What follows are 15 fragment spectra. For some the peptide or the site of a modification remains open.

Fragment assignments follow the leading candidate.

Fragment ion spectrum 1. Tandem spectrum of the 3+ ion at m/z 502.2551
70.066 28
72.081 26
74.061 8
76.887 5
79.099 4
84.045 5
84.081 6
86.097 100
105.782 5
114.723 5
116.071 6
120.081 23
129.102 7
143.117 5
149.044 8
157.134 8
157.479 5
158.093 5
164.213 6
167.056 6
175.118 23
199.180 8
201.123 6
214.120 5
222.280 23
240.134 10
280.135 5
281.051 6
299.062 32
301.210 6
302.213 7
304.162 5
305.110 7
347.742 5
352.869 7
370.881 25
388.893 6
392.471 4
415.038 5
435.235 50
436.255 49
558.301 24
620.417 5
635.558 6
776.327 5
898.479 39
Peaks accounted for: none
Top candidate: unassigned

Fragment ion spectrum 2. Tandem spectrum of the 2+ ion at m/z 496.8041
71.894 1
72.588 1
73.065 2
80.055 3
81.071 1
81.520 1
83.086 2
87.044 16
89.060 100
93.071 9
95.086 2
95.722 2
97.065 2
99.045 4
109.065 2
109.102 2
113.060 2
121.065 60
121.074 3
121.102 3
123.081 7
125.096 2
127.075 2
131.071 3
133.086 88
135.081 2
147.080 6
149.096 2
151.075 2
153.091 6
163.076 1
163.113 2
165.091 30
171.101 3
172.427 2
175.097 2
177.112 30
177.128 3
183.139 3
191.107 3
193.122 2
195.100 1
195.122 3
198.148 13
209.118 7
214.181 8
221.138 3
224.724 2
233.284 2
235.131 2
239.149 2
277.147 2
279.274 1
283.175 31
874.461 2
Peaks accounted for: none
Top candidate: unassigned

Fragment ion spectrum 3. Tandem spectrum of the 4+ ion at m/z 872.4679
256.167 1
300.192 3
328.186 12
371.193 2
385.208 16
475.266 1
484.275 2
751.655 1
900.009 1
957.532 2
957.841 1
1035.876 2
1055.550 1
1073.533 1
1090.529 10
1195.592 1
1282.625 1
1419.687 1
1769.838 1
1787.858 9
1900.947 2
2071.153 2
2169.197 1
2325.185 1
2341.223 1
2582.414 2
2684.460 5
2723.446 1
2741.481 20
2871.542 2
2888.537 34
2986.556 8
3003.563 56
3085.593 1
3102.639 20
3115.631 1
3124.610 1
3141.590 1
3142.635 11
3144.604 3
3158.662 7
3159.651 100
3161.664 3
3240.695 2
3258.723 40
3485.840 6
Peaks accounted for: none
Top candidate: unknown

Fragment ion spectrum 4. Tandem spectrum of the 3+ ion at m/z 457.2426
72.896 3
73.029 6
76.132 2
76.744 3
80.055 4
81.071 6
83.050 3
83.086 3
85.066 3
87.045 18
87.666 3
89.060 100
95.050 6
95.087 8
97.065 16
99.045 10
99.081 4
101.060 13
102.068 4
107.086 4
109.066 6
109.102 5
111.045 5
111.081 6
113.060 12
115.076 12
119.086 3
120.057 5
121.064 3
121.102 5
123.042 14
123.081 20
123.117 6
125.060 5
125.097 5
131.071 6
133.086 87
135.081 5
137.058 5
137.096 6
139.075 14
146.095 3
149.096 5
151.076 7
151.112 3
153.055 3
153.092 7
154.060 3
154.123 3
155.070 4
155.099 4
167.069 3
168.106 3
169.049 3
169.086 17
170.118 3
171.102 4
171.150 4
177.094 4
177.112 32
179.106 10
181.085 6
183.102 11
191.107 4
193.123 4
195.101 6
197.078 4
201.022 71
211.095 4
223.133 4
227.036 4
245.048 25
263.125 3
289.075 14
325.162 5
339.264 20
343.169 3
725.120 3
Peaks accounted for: none
Top candidate: no confident match

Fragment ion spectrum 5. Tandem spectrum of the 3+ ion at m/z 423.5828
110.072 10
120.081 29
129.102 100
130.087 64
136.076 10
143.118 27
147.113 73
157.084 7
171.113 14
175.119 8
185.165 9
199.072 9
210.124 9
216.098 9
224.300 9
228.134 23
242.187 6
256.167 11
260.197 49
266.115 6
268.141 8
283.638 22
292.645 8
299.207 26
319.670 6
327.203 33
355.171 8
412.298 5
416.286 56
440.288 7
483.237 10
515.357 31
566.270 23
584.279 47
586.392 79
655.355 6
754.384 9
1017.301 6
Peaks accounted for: none
Top candidate: no peptide assigned

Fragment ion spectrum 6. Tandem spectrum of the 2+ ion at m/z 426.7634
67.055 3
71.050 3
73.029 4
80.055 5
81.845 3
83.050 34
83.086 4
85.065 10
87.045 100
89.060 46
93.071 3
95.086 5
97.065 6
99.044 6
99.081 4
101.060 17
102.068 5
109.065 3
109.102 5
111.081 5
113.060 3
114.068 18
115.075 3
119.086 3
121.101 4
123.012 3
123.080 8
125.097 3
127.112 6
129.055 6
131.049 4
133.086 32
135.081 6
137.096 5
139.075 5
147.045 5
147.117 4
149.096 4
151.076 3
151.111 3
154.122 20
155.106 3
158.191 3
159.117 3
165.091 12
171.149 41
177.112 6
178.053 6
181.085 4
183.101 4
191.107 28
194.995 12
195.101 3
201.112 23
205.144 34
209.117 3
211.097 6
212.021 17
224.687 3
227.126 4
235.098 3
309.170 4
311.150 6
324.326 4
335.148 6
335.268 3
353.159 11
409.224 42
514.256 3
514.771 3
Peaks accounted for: none
Top candidate: not identified

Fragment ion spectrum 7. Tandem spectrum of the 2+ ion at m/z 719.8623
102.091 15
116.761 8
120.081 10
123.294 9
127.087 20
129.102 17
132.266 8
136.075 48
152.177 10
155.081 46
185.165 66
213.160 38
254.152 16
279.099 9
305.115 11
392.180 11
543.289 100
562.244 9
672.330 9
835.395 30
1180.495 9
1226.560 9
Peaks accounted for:
543.289 → y5
672.330 → y6 +E
835.395 → y7 +Y
1226.560 → y10 +YDL
213.160 → b2 +LV
185.165 → a2
279.099 → internal-YD
392.180 → internal-YDL
136.075 → immonium Y
Top candidate: LVYDLYEPPSSR
Probability correct: 85%
Chemical formula: C66H99N15O21 | Intensity explained: 63% | Bonds covered: 4 of 11

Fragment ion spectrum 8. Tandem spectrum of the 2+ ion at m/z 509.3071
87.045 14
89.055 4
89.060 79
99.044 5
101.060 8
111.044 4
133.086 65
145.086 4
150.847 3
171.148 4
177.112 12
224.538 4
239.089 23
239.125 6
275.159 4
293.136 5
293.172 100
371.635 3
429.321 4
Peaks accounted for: none
Top candidate: not identified

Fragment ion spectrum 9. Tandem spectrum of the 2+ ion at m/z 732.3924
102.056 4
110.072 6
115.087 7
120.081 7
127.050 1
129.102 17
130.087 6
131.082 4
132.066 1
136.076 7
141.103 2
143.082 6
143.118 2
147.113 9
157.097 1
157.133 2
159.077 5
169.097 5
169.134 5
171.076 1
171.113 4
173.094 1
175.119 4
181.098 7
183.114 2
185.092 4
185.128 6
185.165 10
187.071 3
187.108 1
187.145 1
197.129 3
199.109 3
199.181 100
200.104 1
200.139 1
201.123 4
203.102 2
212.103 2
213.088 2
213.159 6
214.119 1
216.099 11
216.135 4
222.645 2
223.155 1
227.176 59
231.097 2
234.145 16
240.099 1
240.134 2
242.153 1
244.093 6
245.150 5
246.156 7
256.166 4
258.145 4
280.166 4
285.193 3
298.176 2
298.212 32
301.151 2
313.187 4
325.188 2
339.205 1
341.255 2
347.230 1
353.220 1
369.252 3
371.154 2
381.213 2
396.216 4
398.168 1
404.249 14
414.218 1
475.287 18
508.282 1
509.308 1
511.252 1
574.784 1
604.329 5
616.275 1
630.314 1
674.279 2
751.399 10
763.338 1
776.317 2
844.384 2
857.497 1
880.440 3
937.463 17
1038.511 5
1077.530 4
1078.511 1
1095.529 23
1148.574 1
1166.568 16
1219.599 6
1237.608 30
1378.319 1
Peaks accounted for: none
Top candidate: no peptide assigned

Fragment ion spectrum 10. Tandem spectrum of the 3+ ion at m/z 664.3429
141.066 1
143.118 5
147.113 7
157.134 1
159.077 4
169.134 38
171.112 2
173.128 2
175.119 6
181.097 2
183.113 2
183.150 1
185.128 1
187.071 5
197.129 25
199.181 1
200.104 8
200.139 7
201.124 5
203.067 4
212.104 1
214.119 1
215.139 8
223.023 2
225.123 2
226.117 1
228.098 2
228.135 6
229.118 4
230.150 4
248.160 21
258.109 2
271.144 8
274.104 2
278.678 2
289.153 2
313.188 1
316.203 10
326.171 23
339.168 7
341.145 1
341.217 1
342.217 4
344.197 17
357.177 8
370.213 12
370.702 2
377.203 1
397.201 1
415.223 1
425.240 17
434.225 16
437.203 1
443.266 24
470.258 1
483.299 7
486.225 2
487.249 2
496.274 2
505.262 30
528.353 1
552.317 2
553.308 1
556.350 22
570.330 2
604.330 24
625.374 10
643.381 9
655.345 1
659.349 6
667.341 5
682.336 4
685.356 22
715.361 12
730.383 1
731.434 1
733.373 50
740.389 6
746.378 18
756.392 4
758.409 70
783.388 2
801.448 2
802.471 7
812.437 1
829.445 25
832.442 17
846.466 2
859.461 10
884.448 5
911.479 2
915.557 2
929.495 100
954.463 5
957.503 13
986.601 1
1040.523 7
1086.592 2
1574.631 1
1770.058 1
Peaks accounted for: none
Top candidate: not identified

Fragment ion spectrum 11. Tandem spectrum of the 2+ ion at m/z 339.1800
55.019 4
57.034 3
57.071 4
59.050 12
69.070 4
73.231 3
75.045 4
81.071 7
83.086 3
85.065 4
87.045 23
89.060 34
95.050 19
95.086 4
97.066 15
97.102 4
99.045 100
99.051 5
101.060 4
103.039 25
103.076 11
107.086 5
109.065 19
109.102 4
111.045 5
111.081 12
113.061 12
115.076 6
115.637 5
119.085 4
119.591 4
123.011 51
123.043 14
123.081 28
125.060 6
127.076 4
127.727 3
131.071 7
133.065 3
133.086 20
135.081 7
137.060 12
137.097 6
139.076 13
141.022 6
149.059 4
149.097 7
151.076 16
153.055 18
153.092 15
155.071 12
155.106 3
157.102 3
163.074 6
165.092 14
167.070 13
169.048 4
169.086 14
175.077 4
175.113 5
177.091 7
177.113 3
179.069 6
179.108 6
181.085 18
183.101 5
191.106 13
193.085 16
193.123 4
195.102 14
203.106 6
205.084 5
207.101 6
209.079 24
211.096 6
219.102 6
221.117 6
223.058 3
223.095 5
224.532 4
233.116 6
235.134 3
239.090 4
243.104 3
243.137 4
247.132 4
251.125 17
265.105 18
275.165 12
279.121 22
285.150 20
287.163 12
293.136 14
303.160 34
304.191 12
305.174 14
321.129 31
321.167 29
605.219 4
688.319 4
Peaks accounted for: none
Top candidate: no peptide assigned

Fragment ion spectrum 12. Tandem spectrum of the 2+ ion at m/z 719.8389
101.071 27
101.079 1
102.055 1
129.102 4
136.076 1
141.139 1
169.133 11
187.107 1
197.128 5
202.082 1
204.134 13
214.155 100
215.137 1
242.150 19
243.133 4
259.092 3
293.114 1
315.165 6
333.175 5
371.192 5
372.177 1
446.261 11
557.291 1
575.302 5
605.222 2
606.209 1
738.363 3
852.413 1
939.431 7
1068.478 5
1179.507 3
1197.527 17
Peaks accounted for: none
Top candidate: not identified

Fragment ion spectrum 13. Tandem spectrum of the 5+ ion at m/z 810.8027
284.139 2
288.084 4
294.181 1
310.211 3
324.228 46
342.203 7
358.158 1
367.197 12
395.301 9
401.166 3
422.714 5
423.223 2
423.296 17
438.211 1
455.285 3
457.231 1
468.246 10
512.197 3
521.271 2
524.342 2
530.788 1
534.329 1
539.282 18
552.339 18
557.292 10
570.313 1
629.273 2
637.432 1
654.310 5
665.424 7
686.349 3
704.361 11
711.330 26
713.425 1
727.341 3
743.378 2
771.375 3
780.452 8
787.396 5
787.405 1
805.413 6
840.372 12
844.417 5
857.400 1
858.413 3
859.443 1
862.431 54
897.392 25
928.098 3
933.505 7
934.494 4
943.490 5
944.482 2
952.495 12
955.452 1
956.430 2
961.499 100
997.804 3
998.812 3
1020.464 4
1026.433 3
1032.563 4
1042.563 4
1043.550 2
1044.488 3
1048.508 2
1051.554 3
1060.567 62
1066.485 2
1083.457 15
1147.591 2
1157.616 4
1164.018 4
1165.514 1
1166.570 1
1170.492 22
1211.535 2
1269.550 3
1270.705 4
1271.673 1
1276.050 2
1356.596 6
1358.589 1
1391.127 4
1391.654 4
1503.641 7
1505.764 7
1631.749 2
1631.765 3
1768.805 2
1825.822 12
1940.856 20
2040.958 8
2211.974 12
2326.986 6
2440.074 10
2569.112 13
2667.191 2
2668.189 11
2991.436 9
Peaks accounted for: none
Top candidate: no reliable match

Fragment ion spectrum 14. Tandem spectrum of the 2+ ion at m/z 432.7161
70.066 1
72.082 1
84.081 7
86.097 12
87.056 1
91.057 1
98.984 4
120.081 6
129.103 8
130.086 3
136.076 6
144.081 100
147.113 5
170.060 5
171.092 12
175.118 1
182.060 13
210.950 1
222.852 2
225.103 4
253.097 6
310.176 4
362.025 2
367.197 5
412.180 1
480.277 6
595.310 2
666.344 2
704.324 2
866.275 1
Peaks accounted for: none
Top candidate: no reliable match

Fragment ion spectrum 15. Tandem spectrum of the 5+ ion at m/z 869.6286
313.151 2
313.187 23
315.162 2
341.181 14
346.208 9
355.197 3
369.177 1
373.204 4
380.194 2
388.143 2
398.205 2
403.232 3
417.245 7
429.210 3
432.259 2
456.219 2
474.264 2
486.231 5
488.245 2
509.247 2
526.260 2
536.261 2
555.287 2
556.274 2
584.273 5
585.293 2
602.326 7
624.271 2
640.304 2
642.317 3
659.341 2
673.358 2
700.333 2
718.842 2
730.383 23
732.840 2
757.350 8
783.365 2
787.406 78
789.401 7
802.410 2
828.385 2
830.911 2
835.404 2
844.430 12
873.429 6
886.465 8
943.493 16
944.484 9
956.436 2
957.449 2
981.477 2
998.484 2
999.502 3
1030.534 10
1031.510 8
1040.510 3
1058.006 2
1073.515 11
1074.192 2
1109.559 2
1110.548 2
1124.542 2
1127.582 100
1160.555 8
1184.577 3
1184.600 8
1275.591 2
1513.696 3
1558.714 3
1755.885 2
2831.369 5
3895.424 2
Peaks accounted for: none
Top candidate: no reliable match

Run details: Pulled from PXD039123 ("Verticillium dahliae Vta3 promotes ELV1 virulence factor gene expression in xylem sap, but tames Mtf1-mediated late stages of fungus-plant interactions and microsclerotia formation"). The sample material stems from Verticillium dahliae JR2. enzyme=trypsin. Measured on Q Exactive HF. The software merged each recognised isotope cluster into one peak at charge 1.